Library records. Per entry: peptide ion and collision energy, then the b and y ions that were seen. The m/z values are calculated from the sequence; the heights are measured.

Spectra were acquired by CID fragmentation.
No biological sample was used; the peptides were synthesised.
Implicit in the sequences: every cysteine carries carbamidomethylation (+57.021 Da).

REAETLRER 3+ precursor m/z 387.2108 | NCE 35
337.701   999 y5++
493.257   651 b8++
486.231   642 b4
502.262   616 y8++
175.119   335 y1
357.188   304 b3
437.741   275 y7++
428.735   136 b7++
587.278   134 b5
286.151   132 b2
304.162   113 y2
460.263   91 y3
287.177   80 y4++
243.619   46 b4++
700.362   41 b6
294.143   36 b5++
179.098   32 b3++
674.394   19 y5
874.474   7 y7
573.347   7 y4

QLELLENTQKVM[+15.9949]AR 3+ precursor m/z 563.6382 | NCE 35
546.777   999 y9++
603.319   800 y10++
724.382   464 y12++
659.861   386 y11++
482.256   270 y8++
492.260   44 y4
197.099   36 y3++
425.234   32 y7++
393.191   32 y3
242.150   22 b2
371.193   21 b3
310.681   20 y5++
620.355   18 y5
780.924   17 y13++
484.277   17 b4
726.403   12 b6
246.156   11 y2
246.634   11 y4++
748.413   11 y6
374.710   8 y6++
597.361   8 b5
722.379   5 b12++
599.327   4 b10++
175.119   3 y1
757.898   2 b13++
840.446   2 b7
963.504   2 y8
849.461   2 y7
1069.552   1 b9

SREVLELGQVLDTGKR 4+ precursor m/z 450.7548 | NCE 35
487.275   999 y9++
543.817   720 y10++
414.235   653 b7++
362.880   352 y10+++
608.338   295 y11++
357.693   270 b6++
714.378   198 b6
714.414   198 y13++
345.201   156 y6++
394.735   155 y7++
405.895   135 y11+++
472.251   123 b4
585.336   120 b5
458.764   118 y8++
293.171   95 b5++
442.745   85 b8++
325.186   72 y9+++
556.309   51 b10++
506.775   47 b9++
461.283   33 y4
576.310   32 y5
664.880   28 y12++
827.462   27 b7
288.659   20 y5++
689.394   18 y6
306.179   17 y8+++
231.145   16 y4++
373.183   14 b3
542.633   13 b15+++
244.140   13 b2
360.235   11 y3
612.851   11 b11++
303.214   8 y2
175.119   8 y1
884.484   5 b8
670.364   5 b12++
230.470   4 y6+++
571.660   4 y15+++
236.629   3 b4++
519.626   3 y14+++
788.462   3 y7
187.095   3 b3++
263.492   3 y7+++
1012.542   2 b9
476.612   1 y13+++
813.446   1 b15++
180.621   1 y3++
152.111   1 y2++
749.399   1 b14++
154.433   1 y4+++
1111.611   1 b10

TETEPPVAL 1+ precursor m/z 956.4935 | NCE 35
496.313   999 y5
825.399   715 b8
754.362   511 b7
726.403   56 y7
625.356   29 y6
399.260   25 y4
558.241   8 b5
655.293   5 b6
461.188   3 b4
855.446   1 y8
302.207   1 y3

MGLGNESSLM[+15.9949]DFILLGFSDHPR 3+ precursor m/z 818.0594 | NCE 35
925.959   999 y16++
1076.012   875 y19++
1047.502   470 y18++
990.480   450 y17++
882.443   406 y15++
782.385   315 y13++
409.231   206 y3
928.464   204 y8
611.290   177 y5
758.358   165 y6
1041.548   163 y9
689.292   155 b7
776.324   146 b8
1154.632   125 y10
1298.539   112 b12
708.867   109 y12++
1132.554   102 y20++
1091.003   95 b20++
838.927   95 y14++
602.260   92 b6
1151.471   89 b11
1411.623   87 b13
524.258   82 y4
1161.065   80 y21++
651.354   71 y11++
889.408   67 b9
521.277   65 y9++
1139.530   61 b21++
408.193   61 y7++
272.172   59 y2
473.218   54 b5
1036.444   45 b10
359.175   43 b4
302.153   43 b3
1524.707   39 b14
1301.700   33 y11
379.683   29 y6++
1637.791   12 b15
306.148   10 y5++
1694.813   9 b16
1841.881   6 b17
1563.762   5 y13
1416.727   4 y12

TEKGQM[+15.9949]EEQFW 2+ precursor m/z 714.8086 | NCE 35
612.764   999 b10++
1077.452   666 b9
352.166   559 y2
1224.520   448 b10
949.393   304 b8
691.308   276 b6
820.351   195 b7
539.229   170 b9++
544.273   165 b5
1198.520   150 y9
1070.425   147 y8
885.345   119 y6
599.763   92 y9++
480.224   88 y3
359.193   81 b3
609.267   73 y4
205.097   67 y1
738.309   62 y5
231.098   61 b2
1013.403   44 y7
416.214   29 b4
475.200   24 b8++
664.285   14 y10++
1327.562   4 y10

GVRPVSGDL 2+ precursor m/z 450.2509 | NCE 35
768.400   999 b8
384.704   868 b8++
313.198   705 b3
587.304   680 y6
509.319   585 b5
391.182   340 y4
596.352   243 b6
372.206   224 y7++
653.373   208 b7
743.405   192 y7
247.129   173 y2
132.102   127 y1
304.150   89 y3
157.097   61 b2
255.163   25 b5++
410.251   19 b4
490.251   19 y5
327.190   18 b7++
205.629   1 b4++
842.473   1 y8

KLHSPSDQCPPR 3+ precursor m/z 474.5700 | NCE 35
369.224   999 y3
527.243   608 b9++
383.198   507 b7++
529.255   466 y4
447.227   462 b8++
466.277   302 b4
522.232   262 y9++
657.314   216 y5
379.245   158 b3
430.190   122 y7++
590.762   110 y10++
272.172   85 y2
765.389   85 b7
329.160   74 y5++
185.116   71 y3++
647.304   68 y11++
325.685   63 b6++
386.674   62 y6++
175.119   61 y1
265.131   52 y4++
893.448   51 b8
772.341   41 y6
242.186   41 b2
859.373   41 y7
650.362   38 b6
575.769   30 b10++
282.169   21 b5++
478.716   20 y8++
1053.478   17 b9
233.642   17 b4++
624.296   15 b11++
563.330   11 b5
956.425   10 y8
190.126   4 b3++
1043.458   4 y9
1180.516   1 y10
136.589   1 y2++

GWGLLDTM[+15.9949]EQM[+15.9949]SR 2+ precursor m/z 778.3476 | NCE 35
1029.398   999 y8
1142.482   602 y9
914.371   418 y7
656.797   354 y11++
666.288   227 y5
527.298   205 b5
813.323   201 y6
414.214   163 b4
301.130   159 b3
537.245   149 y4
409.186   122 y3
642.325   96 b6
1312.587   75 y11
628.286   72 y10++
743.372   69 b7
1147.509   67 b10
1019.450   64 b9
571.744   61 y9++
749.837   61 y12++
890.408   61 b8
1294.544   54 b11
262.151   52 y2
244.108   40 b2
1381.576   27 b12
1255.566   25 y10
515.202   20 y8++
457.689   13 y7++
407.165   4 y6++